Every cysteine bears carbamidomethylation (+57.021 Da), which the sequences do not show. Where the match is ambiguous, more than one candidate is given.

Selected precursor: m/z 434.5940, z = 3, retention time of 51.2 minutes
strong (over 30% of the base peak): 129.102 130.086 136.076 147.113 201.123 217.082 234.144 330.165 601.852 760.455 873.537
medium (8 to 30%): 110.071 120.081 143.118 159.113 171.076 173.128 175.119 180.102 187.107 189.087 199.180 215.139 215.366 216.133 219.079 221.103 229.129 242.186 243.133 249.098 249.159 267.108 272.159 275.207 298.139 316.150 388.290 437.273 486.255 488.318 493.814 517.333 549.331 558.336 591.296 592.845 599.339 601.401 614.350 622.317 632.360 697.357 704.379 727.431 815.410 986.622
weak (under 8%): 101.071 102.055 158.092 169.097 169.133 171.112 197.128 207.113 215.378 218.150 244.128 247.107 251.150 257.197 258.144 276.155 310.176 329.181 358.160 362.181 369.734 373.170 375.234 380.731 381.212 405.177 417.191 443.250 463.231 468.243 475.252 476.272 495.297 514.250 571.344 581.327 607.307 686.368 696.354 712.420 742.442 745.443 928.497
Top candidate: VSEIIKDEIKK
Certainty: 99%
Competing matches: none found
Chemical formula: C58H104N14O19
Theoretical neutral mass: 1300.7602 Da
Mass error: -0.0 ppm
Share of listed intensity explained: 43%
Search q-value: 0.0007
Order not shown by the fragments: none
Peak labels: 147.11 is y1, 275.21 is y2, 388.29 is y3, 517.33 is y4, 632.36 is y5, 760.46 is y6, 380.73 is y6++, 873.54 is y7, 437.27 is y7++, 986.62 is y8, 493.81 is y8++, 558.34 is y9++, 601.85 is y10++, 187.11 is b2, 316.15 is b3, 129.10 is y1-H2O, 130.09 is y1-NH3, 257.20 is y2-H2O, 614.35 is y5-H2O, 742.44 is y6-H2O, 549.33 is y9-H2O++, 592.85 is y10-H2O++, 169.10 is b2-H2O, 298.14 is b3-H2O, 159.11 is a2, 330.17 is internal-SEI, 358.16 is internal-DEI, 373.17 is internal-KDE, 443.25 is internal-SEII, 486.26 is internal-IKDE, 102.06 is E immonium

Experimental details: Conditions of this sample: organism: microbial mat metagenome (Epsilon- and Gammaproteobacteria); material: filamentous microbial biofilm; setting: shallow-water marine gas vent, about 3 m depth; extract: total protein, Laemmli buffer and urea, in-gel trypsin digest; method: label-free nanoLC-MS/MS, C18, Q Exactive HF, data-dependent acquisition. Protease: trypsin.